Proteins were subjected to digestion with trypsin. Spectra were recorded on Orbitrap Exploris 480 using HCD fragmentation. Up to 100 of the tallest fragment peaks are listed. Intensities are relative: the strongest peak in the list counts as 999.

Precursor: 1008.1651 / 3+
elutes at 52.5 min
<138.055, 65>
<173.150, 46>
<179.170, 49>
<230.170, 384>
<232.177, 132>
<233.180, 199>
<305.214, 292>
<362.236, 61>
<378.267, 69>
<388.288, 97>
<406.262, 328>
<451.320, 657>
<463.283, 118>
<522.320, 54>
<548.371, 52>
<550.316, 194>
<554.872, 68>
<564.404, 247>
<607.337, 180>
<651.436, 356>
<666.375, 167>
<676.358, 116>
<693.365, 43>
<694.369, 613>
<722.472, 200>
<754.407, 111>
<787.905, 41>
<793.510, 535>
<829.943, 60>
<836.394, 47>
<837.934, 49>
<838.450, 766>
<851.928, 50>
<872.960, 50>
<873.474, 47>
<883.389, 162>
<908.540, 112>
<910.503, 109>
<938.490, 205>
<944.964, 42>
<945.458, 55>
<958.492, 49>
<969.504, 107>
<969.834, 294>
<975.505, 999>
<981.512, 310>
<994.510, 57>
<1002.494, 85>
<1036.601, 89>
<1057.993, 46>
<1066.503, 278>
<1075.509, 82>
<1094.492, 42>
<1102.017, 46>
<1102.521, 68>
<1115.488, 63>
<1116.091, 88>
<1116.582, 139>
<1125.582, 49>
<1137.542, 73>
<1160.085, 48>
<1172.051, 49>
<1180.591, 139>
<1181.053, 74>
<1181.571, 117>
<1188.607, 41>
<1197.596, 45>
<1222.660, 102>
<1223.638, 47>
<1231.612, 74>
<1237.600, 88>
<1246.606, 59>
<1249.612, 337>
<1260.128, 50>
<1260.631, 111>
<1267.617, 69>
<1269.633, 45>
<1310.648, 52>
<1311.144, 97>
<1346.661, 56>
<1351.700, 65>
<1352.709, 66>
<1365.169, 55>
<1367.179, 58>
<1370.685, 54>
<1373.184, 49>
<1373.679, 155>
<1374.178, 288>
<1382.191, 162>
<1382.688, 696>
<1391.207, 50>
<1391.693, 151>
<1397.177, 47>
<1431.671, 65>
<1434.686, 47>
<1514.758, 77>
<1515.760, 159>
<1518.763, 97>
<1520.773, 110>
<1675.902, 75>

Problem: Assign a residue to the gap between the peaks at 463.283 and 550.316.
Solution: A difference of 87.033 is observed; it matches serine (S), residue mass 87.032.

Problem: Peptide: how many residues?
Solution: Length: 24 residues.

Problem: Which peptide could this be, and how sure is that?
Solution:
* [TMTpro]-TGSGSPFAGNS[Phospho]PAREGEQDAASLK[TMTpro] [almost certain, 99%]

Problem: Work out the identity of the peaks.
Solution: 451.320: y1, 564.404: y2, 651.436: y3, 722.472: y4, 793.510: y5, 908.540: y6, 1036.601: y7, 1222.660: y9, 1351.700: y10, 676.358: y10^2, 754.407: y11^2, 1675.902: y13, 838.450: y13^2, 406.262: b1, 463.283: b2, 550.316: b3, 607.337: b4, 694.369: b5, 938.490: b7, 1180.591: b10, 836.394: b14^2, 1115.488: b19^2, 829.943: y13-NH3^2, 872.960: y14-H3PO4^2, 958.492: y16-H3PO4^2, 1231.612: y22-H3PO4^2, 1260.128: y23-H3PO4^2, 1249.612: b11-H3PO4, 1346.661: b12-H3PO4, 851.928: b15-H3PO4^2, 944.964: b17-H3PO4^2, 1066.503: b19-H3PO4^2, 1102.017: b20-H3PO4^2, 1137.542: b21-H3PO4^2, 1181.053: b22-H3PO4^2, 1237.600: b23-H3PO4^2, 378.267: a1, 522.320: a3, 666.375: a5, 975.505: precursor-H3PO4^3, 1002.494: precursor-NH3^3, 305.214: intact tag, 945.458: b17-H3PO4^2+i, 1102.521: b20-H3PO4^2+i, 1260.631: y23-H3PO4^2+i, 1352.709: y10+i

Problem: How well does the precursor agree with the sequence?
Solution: Error +1.5 ppm vs. calculated m/z 1008.1636.

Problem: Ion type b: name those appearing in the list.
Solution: b1, b2, b3, b4, b5, b7, b10, b14 and b19.

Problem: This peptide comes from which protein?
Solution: Zinc finger CCCH domain-containing protein 4 (ZC3H4, Q9UPT8), residues 1265 to 1288.